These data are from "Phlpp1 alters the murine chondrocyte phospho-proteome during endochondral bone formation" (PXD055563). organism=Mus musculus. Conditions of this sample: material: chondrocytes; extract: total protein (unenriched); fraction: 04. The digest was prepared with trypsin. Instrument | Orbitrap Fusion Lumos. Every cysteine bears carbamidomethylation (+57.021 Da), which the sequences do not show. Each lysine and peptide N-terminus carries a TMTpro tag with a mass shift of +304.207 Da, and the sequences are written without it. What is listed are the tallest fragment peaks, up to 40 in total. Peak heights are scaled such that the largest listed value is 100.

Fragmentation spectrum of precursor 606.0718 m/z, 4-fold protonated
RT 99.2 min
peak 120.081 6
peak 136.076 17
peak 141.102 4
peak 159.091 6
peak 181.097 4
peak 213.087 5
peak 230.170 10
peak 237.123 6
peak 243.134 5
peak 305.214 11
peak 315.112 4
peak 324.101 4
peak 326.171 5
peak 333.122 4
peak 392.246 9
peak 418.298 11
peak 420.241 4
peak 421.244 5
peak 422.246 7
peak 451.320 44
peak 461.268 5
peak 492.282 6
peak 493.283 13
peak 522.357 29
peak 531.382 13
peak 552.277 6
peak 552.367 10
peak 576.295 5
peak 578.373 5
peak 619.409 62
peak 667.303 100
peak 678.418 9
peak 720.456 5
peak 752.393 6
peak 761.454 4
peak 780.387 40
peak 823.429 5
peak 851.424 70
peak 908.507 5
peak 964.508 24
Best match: SCDLALLETYCATPAK
Match probability: 99%
Alternative assignments: none
Monoisotopic mass: 2420.2577 Da
Matched intensity: 75%
Source protein: Insulin-like growth factor 2 (Igf2, P09535)
Species: Mus musculus
Order not shown by the fragments: L7-A12
Peaks accounted for: 667.30 b3, 851.42 b5, 619.41 y3, 451.32 y1, 780.39 b4, 522.36 y2, 964.51 b6, 136.08 Imm-Y, 305.21 whole tag, 392.25 b1, 552.28 b2, 752.39 a4, 243.13 LE internal, 720.46 y4, 823.43 a5, 333.12 CAT internal, 324.10 YC internal, 315.11 CAT-H2O internal